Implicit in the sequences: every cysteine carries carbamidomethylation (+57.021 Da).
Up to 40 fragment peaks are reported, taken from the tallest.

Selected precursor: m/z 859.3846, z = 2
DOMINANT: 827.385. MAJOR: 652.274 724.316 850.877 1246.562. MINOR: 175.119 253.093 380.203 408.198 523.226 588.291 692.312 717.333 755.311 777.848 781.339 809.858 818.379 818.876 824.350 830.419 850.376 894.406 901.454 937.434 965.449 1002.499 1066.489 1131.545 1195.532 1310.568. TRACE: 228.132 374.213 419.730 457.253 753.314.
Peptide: VGNHDETAIEMM[Oxidation]QAR (possible, 60%); else VGNHDETAIEM[Oxidation]MQAR (unlikely, 35%)
Same sequence; the site is what is uncertain.
Source protein: Lipoprotein (MXAN_7333, Q1CVX7)
Protein's organism: Myxococcus xanthus
Observed mass: 1716.755 Da
Peak identities for the first candidate: 175.119: y1; 374.213: y3; 781.339: y6; 894.406: y7; 965.449: y8; 1195.532: y10; 1310.568: y11; 724.316: y12++; 809.858: y14++; 408.198: b4; 523.226: b5; 652.274: b6; 753.314: b7; 824.350: b8; 937.434: b9; 1066.489: b10; 457.253: y4-CH4SO; 588.291: y5-CH4SO; 717.333: y6-CH4SO; 830.419: y7-CH4SO; 901.454: y8-CH4SO; 1002.499: y9-CH4SO; 1131.545: y10-CH4SO; 1246.562: y11-CH4SO; 777.848: y14-CH4SO++; 380.203: a4; 827.385: prec-CH4SO++; 850.376: prec-H2O++; 850.877: prec-NH3++; 253.093: int. HD

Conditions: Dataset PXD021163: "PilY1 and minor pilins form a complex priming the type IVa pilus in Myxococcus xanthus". Sample species: Myxococcus xanthus DK 1622. Recorded for this sample: strain: DK1622 derivative. Cleavage enzyme: trypsin. The mass spectrometer was Q Exactive.